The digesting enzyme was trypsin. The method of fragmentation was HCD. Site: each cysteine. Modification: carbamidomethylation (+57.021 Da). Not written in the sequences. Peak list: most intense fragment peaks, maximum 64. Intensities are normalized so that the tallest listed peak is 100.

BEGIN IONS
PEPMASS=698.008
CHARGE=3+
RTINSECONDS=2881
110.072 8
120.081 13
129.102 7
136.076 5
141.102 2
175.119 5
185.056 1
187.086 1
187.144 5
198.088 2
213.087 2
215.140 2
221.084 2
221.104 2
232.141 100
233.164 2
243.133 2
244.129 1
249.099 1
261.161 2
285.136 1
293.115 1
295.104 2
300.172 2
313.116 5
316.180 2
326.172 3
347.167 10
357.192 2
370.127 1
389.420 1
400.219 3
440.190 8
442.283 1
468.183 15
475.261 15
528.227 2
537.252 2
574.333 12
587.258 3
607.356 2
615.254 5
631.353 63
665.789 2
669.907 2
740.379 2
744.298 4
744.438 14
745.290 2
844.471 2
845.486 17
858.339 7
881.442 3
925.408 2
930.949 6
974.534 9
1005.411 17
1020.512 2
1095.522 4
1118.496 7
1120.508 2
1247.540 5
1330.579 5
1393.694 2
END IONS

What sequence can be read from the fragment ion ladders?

In neutral form, the 3+ precursor at m/z 698.008 has a mass of 2091.002 Da.

y series, read from the C-terminus, beginning at water plus a proton (19.018):
y1 175.119: +156.101 = R
y2 232.141: +57.022 = G
y3 347.167: +115.026 = D
y4 475.261: +128.094 = K
y5 574.333: +99.072 = V
y6 631.353: +57.020 = G
y7 744.438: +113.085 = L/I
y8 845.486: +101.048 = T
y9 974.534: +129.048 = E
Gap from the last y ion to MH+: 1117.48 = a stretch that the mass alone does not identify

b ions read from the N-terminal end; the starting point is a proton (1.007):
b? 468.183: +467.176 = a stretch that the mass alone does not identify
b? 615.254: +147.071 = F
b? 744.298: +129.044 = E
b? 858.339: +114.041 = N
b? 1005.411: +147.072 = F
b? 1118.496: +113.085 = L/I
b? 1247.540: +129.044 = E

Together the steps give <gap 467.176>FENFLETLGVKDGR, with each open stretch written as its mass. Each L may be isoleucine.

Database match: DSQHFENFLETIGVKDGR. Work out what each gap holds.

- DSQH: calculated 467.176, observed 467.176
Total: 2091.002 Da calculated, 2091.002 Da from the precursor.

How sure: near certain, 99%
Marked peaks: 110.072 [Imm-H] | 120.081 [Imm-F] | 175.119 [y1] | 185.056 [b2-H2O] | 187.144 [int TI-CO] | 215.140 [int TI] | 232.141 [y2] | 233.164 [int FL-CO] | 243.133 [int LE] | 244.129 [int KD] | 261.161 [int FL] | 285.136 [int HF] | 313.116 [b3-H2O] | 316.180 [y6++] | 347.167 [y3] | 400.219 [int GVKD] | 440.190 [a4] | 468.183 [b4] | 475.261 [y4] | 574.333 [y5] | 587.258 [a5] | 615.254 [b5] | 631.353 [y6] | 665.789 [b11-H2O++] | 744.298 [b6] | 744.438 [y7] | 845.486 [y8] | 858.339 [b7] | 881.442 [y15++] | 930.949 [b16++] | 974.534 [y9] | 1005.411 [b8] | 1118.496 [b9] | 1247.540 [b10] | 1330.579 [b11-H2O]